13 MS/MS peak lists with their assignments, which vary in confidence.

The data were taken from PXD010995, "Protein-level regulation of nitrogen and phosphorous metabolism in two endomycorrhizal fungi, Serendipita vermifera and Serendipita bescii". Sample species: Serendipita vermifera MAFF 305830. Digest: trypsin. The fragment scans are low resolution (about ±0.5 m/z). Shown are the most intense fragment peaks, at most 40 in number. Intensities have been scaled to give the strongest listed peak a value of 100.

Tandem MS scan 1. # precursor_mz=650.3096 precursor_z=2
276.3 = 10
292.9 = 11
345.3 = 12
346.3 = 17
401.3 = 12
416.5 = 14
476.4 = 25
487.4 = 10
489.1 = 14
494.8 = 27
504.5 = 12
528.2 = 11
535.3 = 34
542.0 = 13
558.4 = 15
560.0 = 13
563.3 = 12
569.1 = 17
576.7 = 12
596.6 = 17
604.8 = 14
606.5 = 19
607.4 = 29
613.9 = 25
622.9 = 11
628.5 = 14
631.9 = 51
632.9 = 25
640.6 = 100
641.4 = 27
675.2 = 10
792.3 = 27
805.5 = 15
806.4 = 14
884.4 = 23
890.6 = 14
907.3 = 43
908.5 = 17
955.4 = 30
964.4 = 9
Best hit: EYVDGQMTVEK selected as M+1 (likely, 80%)
Explained peaks:
y2	276.3
b2	292.9
y4	476.4
b4-H2O	489.1
y5	607.4
parent-H2O 2+	640.6
b6-NH3	675.2
y7	792.3
b7-H2O	805.5
y8	907.3
y8 iso1	908.5

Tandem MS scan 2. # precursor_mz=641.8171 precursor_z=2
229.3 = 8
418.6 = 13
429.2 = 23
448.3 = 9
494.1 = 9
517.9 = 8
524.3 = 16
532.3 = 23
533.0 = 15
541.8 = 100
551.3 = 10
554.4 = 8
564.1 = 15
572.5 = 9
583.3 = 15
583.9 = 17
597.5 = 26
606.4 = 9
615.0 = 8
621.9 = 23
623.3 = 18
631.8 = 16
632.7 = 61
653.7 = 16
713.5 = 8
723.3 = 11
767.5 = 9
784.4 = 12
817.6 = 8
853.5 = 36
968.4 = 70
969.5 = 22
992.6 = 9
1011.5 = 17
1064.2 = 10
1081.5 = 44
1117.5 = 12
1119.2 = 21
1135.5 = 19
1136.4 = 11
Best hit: SLLDSNGFSDVK selected as M+1 (possible, 55%) / SLLDSN(+0.98)GFSDVK (unlikely, 20%)
A deamidated peptide is hard to tell from a heavier isotope of the unmodified one.
Explained peaks under the best match:
y2-NH3	229.3
b4	429.2
y4	448.3
parent-H2O 2+	632.7
y8	853.5
y9	968.4
y9 iso1	969.5
y10	1081.5
b11-H2O	1117.5
b11	1135.5
b11 iso1	1136.4

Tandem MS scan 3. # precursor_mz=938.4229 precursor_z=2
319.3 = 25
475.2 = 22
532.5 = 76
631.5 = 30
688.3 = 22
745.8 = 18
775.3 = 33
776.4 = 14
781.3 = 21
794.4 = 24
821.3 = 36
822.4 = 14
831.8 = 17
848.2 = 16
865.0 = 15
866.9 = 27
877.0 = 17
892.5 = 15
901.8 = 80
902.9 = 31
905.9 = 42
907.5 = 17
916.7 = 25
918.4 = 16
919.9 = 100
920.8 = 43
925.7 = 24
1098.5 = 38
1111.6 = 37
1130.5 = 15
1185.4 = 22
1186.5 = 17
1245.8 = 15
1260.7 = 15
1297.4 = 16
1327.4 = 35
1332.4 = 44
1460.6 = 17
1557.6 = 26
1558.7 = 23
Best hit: (+57.02)-GTAEQFSYC(+57.02)SGVGGVSGR (possible, 60%)
Explained peaks:
y3	319.3
y5	475.2
y6	532.5
y7	631.5
y8	688.3
y9	775.3
y9 iso1	776.4
y10-NH3	918.4
y11	1098.5
y12	1185.4
y12 iso1	1186.5
b12-NH3	1327.4
y13	1332.4
y14	1460.6
b15	1557.6
b15 iso1	1558.7

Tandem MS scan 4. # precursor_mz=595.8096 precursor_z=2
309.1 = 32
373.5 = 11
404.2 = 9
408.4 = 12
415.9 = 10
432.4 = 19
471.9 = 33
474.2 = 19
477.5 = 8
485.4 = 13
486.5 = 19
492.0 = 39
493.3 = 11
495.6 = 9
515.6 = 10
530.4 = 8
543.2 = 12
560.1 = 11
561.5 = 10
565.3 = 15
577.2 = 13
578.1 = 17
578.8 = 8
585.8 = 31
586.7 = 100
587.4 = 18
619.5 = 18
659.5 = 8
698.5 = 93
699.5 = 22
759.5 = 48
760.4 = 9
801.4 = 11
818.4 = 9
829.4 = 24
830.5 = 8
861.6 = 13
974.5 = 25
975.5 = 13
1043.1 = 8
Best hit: FANVTN(+0.98)GITPR (probable, 90%)
Explained peaks:
y3	373.5
a4	404.2
b4	432.4
y4	486.5
y5	543.2
parent-H2O 2+	586.7
y7	759.5
y7 iso1	760.4
b8-NH3	801.4
b8	818.4

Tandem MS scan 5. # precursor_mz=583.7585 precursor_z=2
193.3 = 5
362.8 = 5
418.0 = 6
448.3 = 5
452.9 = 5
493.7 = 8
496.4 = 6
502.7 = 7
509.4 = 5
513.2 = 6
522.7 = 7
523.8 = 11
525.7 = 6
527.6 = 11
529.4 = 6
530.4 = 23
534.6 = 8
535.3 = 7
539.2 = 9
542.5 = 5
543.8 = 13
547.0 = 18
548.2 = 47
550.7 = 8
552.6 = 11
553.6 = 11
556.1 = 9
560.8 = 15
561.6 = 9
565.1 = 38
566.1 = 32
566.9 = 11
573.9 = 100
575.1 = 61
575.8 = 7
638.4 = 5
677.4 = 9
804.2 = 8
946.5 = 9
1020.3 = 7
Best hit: GYAAYEQSQK, carrying a sodium ion in place of a proton (+21.982 Da) at an undetermined site (possible, 40%)
Explained peaks:
a2	193.3
b6	677.4
y6	804.2
y8	946.5
b9	1020.3

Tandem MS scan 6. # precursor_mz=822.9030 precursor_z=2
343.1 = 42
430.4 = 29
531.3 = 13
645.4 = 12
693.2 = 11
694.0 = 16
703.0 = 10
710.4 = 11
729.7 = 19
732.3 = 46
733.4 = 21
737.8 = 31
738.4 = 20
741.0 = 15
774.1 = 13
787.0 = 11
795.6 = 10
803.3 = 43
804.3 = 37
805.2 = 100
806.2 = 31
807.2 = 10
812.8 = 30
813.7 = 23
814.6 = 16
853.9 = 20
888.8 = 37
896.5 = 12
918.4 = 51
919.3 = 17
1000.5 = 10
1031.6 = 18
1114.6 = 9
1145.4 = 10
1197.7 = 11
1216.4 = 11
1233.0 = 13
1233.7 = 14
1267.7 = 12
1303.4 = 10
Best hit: VAAGNSNLDASNTSPAR (confident, 99%)
Explained peaks:
y3	343.1
y4	430.4
y5	531.3
y6	645.4
b8-NH3	710.4
y7	732.3
y7 iso1	733.4
y15 2+	737.8
y8	803.3
b10-NH3	896.5
y9	918.4
y9 iso1	919.3
b11	1000.5
y10	1031.6
b12	1114.6
y11	1145.4
b13-H2O	1197.7

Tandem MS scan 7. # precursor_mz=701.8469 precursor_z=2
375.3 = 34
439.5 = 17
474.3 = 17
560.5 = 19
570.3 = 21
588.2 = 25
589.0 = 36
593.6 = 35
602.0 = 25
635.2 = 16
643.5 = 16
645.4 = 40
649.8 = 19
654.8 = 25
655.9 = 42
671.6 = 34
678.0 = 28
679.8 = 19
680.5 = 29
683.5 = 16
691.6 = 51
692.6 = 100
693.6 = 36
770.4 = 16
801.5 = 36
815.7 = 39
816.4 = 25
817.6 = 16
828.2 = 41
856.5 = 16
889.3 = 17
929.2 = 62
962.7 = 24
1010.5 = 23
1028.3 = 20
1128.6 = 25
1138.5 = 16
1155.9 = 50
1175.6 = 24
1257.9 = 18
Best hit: INFVTGDEASVTK with a sodium ion in place of a proton (+21.982 Da); the site is not settled (probable, 90%)
Explained peaks:
b3	375.3
b4	474.3
y11 2+	588.2
y12 2+	645.4
parent-H2O 2+	692.6
y8	828.2
y9	929.2
y10-H2O	1010.5
y10	1028.3
b11-NH3	1138.5
y11	1175.6

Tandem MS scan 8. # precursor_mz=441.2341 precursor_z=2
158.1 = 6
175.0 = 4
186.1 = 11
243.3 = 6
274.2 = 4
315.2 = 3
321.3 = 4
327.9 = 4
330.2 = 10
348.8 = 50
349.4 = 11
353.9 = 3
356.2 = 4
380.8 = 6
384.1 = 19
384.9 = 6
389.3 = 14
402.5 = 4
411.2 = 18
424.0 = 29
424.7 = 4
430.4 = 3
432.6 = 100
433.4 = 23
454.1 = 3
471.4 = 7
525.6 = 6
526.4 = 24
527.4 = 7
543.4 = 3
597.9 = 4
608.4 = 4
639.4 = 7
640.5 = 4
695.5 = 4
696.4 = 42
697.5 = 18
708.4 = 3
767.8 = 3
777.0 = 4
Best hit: NAGLN(+0.98)HVR (confident, 99%)
Explained peaks:
y1	175.0
b2	186.1
b3	243.3
y2	274.2
y6 2+	348.8
b4	356.2
y7 2+	384.1
y3	411.2
parent-H2O 2+	432.6
b5	471.4
y4	526.4
y4 iso1	527.4
b6	608.4
y5	639.4
y6	696.4
y6 iso1	697.5

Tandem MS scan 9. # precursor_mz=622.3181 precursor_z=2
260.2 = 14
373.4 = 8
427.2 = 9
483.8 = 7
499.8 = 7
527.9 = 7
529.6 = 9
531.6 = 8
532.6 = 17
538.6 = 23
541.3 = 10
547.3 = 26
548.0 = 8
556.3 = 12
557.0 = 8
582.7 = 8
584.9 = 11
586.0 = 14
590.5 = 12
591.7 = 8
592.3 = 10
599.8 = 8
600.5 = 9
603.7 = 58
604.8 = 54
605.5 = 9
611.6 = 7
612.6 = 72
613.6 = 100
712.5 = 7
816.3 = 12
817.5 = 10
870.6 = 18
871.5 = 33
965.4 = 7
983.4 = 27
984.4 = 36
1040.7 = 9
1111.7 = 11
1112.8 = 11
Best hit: LDGSPNKGTLGAN (confident, 99%)
Explained peaks:
b4	373.4
a6 or b12 2+	556.3
parent-H2O 2+	613.6
b7	712.5
b9	870.6
y9	871.5
b10-H2O	965.4
b10	983.4
b11	1040.7
b12	1111.7

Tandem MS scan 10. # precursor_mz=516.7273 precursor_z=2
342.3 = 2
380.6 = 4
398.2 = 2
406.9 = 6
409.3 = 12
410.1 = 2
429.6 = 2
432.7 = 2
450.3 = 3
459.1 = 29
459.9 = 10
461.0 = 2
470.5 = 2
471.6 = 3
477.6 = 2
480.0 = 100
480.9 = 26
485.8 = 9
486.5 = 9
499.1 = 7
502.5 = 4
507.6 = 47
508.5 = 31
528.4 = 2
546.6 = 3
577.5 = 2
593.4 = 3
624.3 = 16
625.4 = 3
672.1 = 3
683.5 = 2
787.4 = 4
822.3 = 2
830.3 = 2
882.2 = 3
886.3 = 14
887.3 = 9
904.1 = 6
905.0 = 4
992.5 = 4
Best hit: none found

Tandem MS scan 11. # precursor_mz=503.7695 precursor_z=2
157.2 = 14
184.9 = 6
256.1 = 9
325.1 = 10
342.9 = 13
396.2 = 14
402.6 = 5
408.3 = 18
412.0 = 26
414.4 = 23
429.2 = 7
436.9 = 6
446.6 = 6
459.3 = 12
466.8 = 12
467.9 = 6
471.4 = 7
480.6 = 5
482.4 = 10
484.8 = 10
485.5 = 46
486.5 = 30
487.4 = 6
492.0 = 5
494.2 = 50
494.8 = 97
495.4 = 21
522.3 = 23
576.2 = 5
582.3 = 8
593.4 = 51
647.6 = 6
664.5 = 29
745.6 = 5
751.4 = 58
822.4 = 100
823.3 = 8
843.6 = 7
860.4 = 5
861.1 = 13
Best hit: ALASAANFNK (confident, 99%)
Explained peaks:
a2	157.2
b3	256.1
b4-H2O	325.1
b5-H2O	396.2
y3	408.3
y8 2+	412.0
b5	414.4
y9-H2O 2+	459.3
b6	485.5
parent-H2O 2+	494.8
y4	522.3
y5-NH3	576.2
b7-NH3	582.3
y5	593.4
y6	664.5
y7	751.4
y8	822.4
y8 iso1	823.3
b9-NH3	843.6
b9	860.4

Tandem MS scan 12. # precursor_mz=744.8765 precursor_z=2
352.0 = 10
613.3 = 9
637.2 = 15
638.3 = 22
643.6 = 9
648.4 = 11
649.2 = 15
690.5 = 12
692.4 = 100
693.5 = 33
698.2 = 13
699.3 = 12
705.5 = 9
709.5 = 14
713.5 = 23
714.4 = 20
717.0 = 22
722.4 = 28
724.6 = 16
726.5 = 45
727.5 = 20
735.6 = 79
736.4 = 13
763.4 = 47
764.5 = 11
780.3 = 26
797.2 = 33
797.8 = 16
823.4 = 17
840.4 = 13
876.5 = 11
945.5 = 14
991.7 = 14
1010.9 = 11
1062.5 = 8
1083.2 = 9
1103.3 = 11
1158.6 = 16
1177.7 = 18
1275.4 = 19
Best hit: NVVNADLAPDGFTR (probable, 90%)
Explained peaks:
b6	613.3
y6	692.4
y6 iso1	693.5
b7-NH3	709.5
b7	726.5
b7 iso1	727.5
parent-H2O 2+	735.6
y7	763.4
y7 iso1	764.5
y8	876.5
y9	991.7
y10	1062.5
y11-H2O	1158.6

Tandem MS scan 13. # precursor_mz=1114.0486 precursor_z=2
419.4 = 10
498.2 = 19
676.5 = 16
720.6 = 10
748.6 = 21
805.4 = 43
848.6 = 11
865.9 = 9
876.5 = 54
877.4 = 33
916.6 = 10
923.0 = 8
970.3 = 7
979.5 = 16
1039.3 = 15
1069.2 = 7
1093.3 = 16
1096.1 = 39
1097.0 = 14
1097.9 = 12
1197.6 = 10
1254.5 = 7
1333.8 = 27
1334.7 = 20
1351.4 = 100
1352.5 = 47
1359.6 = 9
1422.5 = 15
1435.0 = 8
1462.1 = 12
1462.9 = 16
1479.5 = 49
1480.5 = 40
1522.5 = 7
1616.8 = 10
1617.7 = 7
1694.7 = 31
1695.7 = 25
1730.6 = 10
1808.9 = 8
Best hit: (+57.02)-VIIDLHGAPGSQNGYDNSGQK (likely, 75%)
Explained peaks:
b4	498.2
y13 2+	676.5
b7	805.4
b8	876.5
b8 iso1	877.4
y18 2+	923.0
y19-H2O 2+	970.3
y19 2+	979.5
y10-NH3	1093.3
y11	1197.6
y12	1254.5
y13	1351.4
y13 iso1	1352.5
b13	1359.6
y14	1422.5
y15	1479.5
y15 iso1	1480.5
y16	1616.8
y16 iso1	1617.7
b16	1694.7
b16 iso1	1695.7
b17	1808.9